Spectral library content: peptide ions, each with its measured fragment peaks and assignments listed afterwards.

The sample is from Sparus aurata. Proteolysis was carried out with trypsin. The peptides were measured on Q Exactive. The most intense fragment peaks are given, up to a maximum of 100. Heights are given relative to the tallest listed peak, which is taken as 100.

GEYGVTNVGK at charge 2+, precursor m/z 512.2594
[72.082, 34] (imm. V)
[73.459, 3]
[74.061, 9] (imm. T)
[84.045, 11] (imm. E-H2O)
[84.081, 16] (imm. K-NH3)
[86.097, 36]
[87.094, 3]
[92.837, 4]
[102.055, 17] (imm. E)
[109.671, 4]
[110.072, 14]
[110.560, 5]
[115.087, 6]
[115.997, 4]
[116.071, 6]
[120.081, 6]
[122.318, 4]
[124.039, 9]
[129.066, 7]
[129.102, 22] (y1-H2O)
[130.086, 9] (y1-NH3)
[131.081, 8]
[135.132, 4]
[136.076, 100] (imm. Y)
[136.081, 8]
[140.825, 4]
[141.066, 26]
[143.081, 8]
[144.406, 4]
[147.113, 9] (y1)
[155.117, 8]
[157.035, 4]
[159.076, 38] (a2)
[161.038, 4]
[161.092, 8]
[175.119, 11]
[179.743, 4]
[184.108, 4]
[187.071, 26] (b2)
[189.087, 6]
[195.560, 4]
[196.546, 4]
[199.180, 6]
[201.106, 4]
[204.134, 20] (y2)
[209.091, 4]
[212.103, 7]
[216.098, 11]
[221.092, 8]
[229.100, 6]
[240.097, 12]
[246.127, 62]
[255.132, 4]
[261.155, 7]
[265.118, 4]
[268.165, 6]
[274.122, 11]
[288.202, 7]
[303.201, 7] (y3)
[312.464, 4]
[325.560, 4]
[345.212, 9]
[347.544, 4]
[352.113, 4]
[367.235, 6]
[372.186, 7] (internal-GVTN)
[379.433, 4]
[397.191, 6]
[407.155, 5] (b4)
[416.251, 7]
[417.247, 8] (y4)
[419.225, 6] (y8++)
[453.157, 4]
[454.231, 7]
[462.660, 4]
[471.255, 6]
[484.575, 5]
[518.292, 23] (y5)
[552.228, 6]
[587.277, 6]
[593.774, 4]
[617.360, 5] (y6)
[651.276, 7]
[674.383, 33] (y7)
[686.344, 9]
[696.997, 4]
[714.954, 4]
[750.345, 9]
[916.652, 5]
Confidence: 99%

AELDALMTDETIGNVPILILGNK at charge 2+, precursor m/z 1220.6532
[183.149, 7]
[193.967, 5]
[201.087, 13] (b2)
[213.259, 5]
[216.556, 13]
[226.119, 9]
[255.893, 5]
[261.156, 9] (y2)
[283.139, 8]
[300.156, 20] (internal-LDA)
[314.171, 8] (b3)
[318.177, 29] (y3)
[324.228, 18] (internal-PIL)
[387.150, 15]
[411.187, 13] (b4-H2O)
[429.197, 10] (b4)
[431.260, 53] (y4)
[437.312, 16] (internal-PILI)
[471.291, 16]
[478.273, 6]
[479.600, 7]
[500.235, 26] (b5)
[517.681, 6]
[538.249, 8]
[544.345, 25] (y5)
[550.394, 9] (internal-PILIL)
[557.935, 6]
[602.332, 7]
[613.318, 22] (b6)
[631.274, 10]
[638.202, 7]
[657.429, 23] (y6)
[707.443, 16]
[744.360, 13] (b7)
[820.533, 10]
[845.399, 7] (b8)
[867.565, 100] (y8)
[961.438, 14]
[966.635, 17] (y9)
[1058.559, 7]
[1067.499, 9]
[1137.696, 54] (y11)
[1172.515, 12] (b11-H2O)
[1199.612, 8]
[1250.776, 14] (y12)
[1251.787, 15] (y12 M+1)
[1351.825, 10] (y13)
[1480.871, 10] (y14)
[1595.903, 18] (y15)
[1696.952, 22] (y16)
[1768.945, 9]
[1827.974, 14] (y17)
Confidence: 99%

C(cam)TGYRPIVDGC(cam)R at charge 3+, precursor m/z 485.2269
[101.071, 19]
[102.001, 16]
[104.053, 12]
[110.072, 48]
[112.087, 19] (imm. R-NH3)
[115.087, 24]
[116.017, 14]
[120.081, 44]
[123.429, 12]
[129.102, 47]
[130.086, 27]
[131.118, 15]
[133.043, 58] (a1)
[136.076, 85] (imm. Y)
[137.142, 15]
[141.102, 22]
[143.082, 15]
[143.118, 30]
[144.411, 13]
[147.113, 24]
[150.419, 11]
[151.787, 13]
[155.081, 16]
[159.685, 13]
[166.061, 13]
[171.076, 22]
[175.119, 64] (y1)
[176.613, 14]
[187.144, 56]
[189.069, 32]
[197.129, 16]
[201.123, 21]
[201.152, 14]
[204.134, 20]
[223.107, 13]
[229.118, 24]
[234.090, 18] (a2)
[267.114, 15]
[291.245, 13]
[342.195, 21]
[377.192, 18] (internal-GYR)
[392.169, 100] (y3)
[419.994, 14]
[422.096, 14]
[429.370, 14]
[442.250, 14]
[455.002, 13]
[478.245, 20] (y8-NH3++)
[487.255, 20]
[507.197, 53] (y4)
[559.767, 20]
[568.286, 20] (y9++)
[586.330, 24]
[596.799, 85] (y10++)
[602.312, 26]
[606.266, 29] (y5)
[611.839, 17]
[618.774, 18]
[621.288, 30]
[647.321, 52] (y11++)
[652.315, 17]
[668.341, 20]
[679.294, 15]
[735.166, 17]
[749.341, 16]
[755.308, 24]
[774.999, 15]
[801.426, 27]
[816.399, 54] (y7)
[832.383, 17]
[877.985, 15]
[953.563, 16]
[1439.193, 16]
[1471.807, 18]
[1481.274, 15]
Confidence: 99%